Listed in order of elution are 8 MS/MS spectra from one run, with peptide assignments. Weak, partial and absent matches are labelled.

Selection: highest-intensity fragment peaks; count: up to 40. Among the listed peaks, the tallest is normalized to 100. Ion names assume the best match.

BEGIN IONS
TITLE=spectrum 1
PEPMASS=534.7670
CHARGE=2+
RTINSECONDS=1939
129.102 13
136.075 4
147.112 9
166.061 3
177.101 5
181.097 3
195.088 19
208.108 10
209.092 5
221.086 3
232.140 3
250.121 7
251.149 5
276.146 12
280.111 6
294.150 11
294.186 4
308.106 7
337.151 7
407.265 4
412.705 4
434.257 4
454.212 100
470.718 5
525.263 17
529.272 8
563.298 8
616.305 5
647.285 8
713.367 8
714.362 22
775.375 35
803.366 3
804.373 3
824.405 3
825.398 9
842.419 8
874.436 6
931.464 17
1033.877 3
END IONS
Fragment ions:
- y(1) +K, 147.112
- y(3) +MR, 434.257
- y(4) +E, 563.298
- y(6) +PD, 775.375
- y(7) +V, 874.436
- y(8) +G, 931.464
- b(2) +HG, 195.088
- b(3) +V, 294.150
- y(1)-H2O, 129.102
- b(3)-H2O, 276.146
Ranked matches:
1) HGVPDEMRK 0.99
Calculated mass: 1067.5182 Da | Intensity explained: 32% | Cleavages seen: 6 of 8 | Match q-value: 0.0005 | Neutral mass: 1067.519 Da

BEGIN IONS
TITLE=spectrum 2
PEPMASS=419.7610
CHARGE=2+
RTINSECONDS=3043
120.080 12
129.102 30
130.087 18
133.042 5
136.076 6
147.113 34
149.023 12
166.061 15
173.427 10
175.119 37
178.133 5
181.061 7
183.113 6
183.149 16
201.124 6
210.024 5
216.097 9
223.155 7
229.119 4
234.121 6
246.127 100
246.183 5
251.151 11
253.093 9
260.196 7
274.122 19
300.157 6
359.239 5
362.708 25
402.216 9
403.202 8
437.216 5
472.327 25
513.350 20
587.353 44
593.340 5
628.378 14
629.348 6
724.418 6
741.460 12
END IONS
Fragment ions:
- y(1) +K, 147.113
- y(4) +LRP, 513.350
- y(5) +D, 628.378
- y(6) +L, 741.460
- y(1)-H2O, 129.102
- y(1)-NH3, 130.087
- a(2), 183.149
Ranked matches:
1) PLDLRPK 0.80
Neutral mass: 837.507 Da

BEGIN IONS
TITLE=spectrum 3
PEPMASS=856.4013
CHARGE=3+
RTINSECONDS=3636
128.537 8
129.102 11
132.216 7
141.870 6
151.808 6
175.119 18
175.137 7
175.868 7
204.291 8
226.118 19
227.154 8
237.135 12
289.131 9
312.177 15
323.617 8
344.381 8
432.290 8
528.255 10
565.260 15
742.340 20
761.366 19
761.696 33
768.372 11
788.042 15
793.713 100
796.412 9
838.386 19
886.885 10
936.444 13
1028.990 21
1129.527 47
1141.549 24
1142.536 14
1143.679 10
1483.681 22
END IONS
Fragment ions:
- y(1) +R, 175.119
- y(2) +H, 312.177
- y(4) +SE, 528.255
- y(6) +FY, 838.386
- y(9) +PGH, 1129.527
- y(9)++, 565.260
- y(12) +PQE, 1483.681
- y(12)++, 742.340
- y(17)++, 1028.990
- y(19)++ +PQ, 1141.549
- y(19)+++, 761.366
- y(20)+++ +P, 793.713
- b(8), 796.412
- b(14)++, 768.372
- int PQ, 226.118
- int C[Carbamidomethyl]K, 289.131
- y(19)+++ isotope, 761.696
Ranked matches:
1) GMPPQSVVC[Carbamidomethyl]KPQEPGHFYSEHR 0.90
Calculated mass: 2566.1845 Da | Intensity explained: 71% | Cleavages seen: 11 of 21 | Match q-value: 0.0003 | Neutral mass: 2566.182 Da

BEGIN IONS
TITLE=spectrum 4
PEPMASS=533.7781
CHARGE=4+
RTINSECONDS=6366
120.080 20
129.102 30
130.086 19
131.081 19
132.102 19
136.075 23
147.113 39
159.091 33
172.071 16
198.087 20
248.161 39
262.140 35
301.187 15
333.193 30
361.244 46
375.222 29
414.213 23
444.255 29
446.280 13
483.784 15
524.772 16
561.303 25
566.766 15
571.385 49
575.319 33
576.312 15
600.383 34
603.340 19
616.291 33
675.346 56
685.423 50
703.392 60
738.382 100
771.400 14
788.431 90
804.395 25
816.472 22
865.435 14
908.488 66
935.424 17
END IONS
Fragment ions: none made
Ranked matches: no confident match
Neutral mass: 2131.083 Da

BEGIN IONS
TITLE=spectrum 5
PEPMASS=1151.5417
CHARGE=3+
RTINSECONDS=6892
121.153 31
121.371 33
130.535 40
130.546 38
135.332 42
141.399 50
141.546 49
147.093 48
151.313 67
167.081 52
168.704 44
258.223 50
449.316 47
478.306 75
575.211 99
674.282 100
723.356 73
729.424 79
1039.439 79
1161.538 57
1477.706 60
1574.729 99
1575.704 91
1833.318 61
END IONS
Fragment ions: none made
Ranked matches: unidentified
Neutral mass: 3451.603 Da

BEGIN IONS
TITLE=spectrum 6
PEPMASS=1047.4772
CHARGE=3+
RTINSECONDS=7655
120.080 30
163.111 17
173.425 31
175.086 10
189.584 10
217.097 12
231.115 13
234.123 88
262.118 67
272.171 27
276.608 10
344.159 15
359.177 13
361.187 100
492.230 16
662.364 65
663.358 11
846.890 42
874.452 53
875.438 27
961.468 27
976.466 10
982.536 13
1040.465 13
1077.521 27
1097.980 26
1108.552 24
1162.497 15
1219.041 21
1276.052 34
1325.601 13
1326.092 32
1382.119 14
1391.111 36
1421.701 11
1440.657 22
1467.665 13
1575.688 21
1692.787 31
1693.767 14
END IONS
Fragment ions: none made
Ranked matches: none found
Neutral mass: 3139.410 Da

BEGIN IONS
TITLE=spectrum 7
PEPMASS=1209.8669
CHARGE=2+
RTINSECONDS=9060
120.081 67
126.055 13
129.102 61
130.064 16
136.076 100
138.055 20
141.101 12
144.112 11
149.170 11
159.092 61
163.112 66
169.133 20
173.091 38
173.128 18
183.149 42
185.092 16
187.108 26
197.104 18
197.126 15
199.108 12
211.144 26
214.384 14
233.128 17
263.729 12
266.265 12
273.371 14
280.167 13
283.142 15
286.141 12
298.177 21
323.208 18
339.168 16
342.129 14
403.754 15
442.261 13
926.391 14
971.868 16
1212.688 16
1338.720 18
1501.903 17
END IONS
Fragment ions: none made
Ranked matches: not identified
Neutral mass: 2417.719 Da

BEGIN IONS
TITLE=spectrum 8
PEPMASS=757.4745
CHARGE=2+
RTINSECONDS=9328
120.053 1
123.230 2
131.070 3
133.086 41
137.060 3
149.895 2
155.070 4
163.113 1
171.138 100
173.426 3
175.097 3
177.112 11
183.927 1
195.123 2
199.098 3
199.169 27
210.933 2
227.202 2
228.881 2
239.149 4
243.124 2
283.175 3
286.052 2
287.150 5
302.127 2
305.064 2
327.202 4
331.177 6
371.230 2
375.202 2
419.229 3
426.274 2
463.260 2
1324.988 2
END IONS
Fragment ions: none made
Ranked matches: unidentified
Neutral mass: 1512.934 Da

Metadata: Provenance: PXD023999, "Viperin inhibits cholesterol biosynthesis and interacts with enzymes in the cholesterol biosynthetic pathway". Derived from Homo sapiens. Sample conditions: strain: HEK293T; material: cells; genotype: 3x-FLAG-viperin overexpression; treatment: anti-FLAG pull-down; extract: anti-FLAG immunoprecipitation. The digestion used trypsin. Spectra were recorded on Orbitrap Fusion using HCD fragmentation.